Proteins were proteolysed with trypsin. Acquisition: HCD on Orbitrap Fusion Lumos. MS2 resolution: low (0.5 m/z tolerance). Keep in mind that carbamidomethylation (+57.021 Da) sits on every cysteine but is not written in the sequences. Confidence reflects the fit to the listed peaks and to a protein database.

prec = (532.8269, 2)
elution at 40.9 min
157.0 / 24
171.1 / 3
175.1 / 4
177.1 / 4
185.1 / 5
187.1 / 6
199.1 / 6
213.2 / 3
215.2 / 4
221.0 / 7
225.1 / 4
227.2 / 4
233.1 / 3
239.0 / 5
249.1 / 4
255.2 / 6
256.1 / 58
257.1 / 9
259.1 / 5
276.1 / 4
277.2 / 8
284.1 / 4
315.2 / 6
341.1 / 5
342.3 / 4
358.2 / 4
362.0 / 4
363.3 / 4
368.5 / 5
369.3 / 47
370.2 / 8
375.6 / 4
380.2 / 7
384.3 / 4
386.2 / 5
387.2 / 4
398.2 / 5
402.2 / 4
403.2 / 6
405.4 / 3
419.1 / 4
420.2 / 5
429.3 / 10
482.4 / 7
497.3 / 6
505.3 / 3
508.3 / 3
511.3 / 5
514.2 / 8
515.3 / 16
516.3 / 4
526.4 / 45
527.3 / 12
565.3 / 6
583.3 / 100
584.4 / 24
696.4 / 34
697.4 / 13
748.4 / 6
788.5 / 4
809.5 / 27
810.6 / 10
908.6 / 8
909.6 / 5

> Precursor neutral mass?
Neutral mass: 1063.639 Da; formula: (m/z − 1.00728) × 2.

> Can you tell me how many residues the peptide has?
It has 10 residues.

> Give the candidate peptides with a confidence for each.
ALALLDVPPR, probability 0.99

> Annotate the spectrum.
157.0 -> a2+ or y1-H2O+, 175.1 -> y1+, 185.1 -> b2+, 255.2 -> y2-NH3+, 256.1 -> b3+, 369.3 -> y3+ or b4+, 482.4 -> b5+, 565.3 -> y5-H2O+, 583.3 -> y5+, 584.4 -> y5+ 13C, 696.4 -> y6+, 697.4 -> y6+ 13C, 809.5 -> y7+, 810.6 -> y7+ 13C

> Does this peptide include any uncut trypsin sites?
Missed sites: 0.

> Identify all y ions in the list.
y1, y5, y6 and y7.

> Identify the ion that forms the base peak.
Peak m/z 583.3 -> y5+: the last 5 residues (DVPPR), charge 1+.

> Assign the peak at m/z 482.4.
The m/z 482.4 peak is b5+, meaning the first 5 residues (ALALL), charge 1+.